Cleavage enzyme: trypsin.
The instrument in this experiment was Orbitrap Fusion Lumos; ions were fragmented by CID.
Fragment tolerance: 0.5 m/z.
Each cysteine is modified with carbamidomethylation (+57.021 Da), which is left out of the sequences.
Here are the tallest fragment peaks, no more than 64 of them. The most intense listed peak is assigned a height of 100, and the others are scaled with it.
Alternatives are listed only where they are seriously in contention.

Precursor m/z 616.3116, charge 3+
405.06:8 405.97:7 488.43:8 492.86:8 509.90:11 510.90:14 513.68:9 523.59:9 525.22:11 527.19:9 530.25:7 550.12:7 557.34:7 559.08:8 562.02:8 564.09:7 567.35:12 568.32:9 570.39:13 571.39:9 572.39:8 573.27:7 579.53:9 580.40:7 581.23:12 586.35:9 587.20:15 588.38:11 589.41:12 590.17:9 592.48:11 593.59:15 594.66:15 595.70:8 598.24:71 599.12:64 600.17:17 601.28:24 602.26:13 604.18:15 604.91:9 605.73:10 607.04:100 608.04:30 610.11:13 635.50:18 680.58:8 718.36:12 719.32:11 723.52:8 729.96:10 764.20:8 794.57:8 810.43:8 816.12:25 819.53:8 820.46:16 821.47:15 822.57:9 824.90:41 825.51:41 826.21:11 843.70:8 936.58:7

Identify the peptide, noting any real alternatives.
1. VVYREYTDGEFVEIK (99%)

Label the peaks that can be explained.
y4 (488.43), y5 (635.50), y8 (936.58), y13++ (824.90), b6 (810.43), b8++ (513.68), b10++ (607.04), b11++ (680.58), b12++ (729.96), b13++ (794.57), b10-H2O++ or b10-NH3++ (598.24)